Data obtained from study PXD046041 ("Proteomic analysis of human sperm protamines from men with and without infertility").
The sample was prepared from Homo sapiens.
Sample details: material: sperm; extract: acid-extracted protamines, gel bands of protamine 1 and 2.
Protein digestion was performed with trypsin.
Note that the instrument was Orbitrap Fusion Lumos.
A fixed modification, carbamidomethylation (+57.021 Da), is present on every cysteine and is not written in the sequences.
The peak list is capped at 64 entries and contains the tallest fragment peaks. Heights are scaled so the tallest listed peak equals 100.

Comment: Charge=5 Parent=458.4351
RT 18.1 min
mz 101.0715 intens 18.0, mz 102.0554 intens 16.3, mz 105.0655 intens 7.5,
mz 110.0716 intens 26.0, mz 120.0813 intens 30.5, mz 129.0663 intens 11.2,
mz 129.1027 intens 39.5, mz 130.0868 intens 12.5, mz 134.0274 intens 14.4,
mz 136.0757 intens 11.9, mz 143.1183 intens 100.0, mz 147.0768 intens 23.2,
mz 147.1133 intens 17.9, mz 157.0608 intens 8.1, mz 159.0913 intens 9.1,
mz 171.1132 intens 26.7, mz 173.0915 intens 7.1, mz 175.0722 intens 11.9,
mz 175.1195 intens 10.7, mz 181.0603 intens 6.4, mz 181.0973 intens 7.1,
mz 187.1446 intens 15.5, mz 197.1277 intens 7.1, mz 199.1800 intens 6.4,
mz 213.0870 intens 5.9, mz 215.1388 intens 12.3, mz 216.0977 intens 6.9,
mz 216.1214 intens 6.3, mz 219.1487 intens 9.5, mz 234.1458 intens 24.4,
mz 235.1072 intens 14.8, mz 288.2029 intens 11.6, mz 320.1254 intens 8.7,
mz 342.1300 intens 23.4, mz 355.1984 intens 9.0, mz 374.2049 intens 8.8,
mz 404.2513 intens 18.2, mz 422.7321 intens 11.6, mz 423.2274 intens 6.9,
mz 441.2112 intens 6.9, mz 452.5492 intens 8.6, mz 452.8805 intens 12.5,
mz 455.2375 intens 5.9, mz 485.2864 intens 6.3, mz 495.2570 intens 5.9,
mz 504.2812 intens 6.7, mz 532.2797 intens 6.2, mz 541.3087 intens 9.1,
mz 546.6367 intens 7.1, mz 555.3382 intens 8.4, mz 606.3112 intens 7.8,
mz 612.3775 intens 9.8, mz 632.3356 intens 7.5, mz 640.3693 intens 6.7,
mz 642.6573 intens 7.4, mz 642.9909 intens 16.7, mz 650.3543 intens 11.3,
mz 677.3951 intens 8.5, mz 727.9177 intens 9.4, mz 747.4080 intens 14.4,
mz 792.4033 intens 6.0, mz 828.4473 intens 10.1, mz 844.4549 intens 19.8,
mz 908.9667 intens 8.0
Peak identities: 101.0715 is Imm-Q, 102.0554 is Imm-E, 110.0716 is Imm-H, 129.1027 is y1-H2O, 130.0868 is y1-NH3, 143.1183 is a2, 147.1133 is y1, 159.0913 is Imm-W, 171.1132 is b2, 234.1458 is y2, 404.2513 is y4, 485.2864 is y12+++, 541.3087 is y5, 555.3382 is internal RLWV, 612.3775 is y10++, 828.4473 is y14++
Call: GLSSQCSN(+0.98)TEKRLWVHGLSK (confidence 0.50); else another sequence or form (confidence 0.50)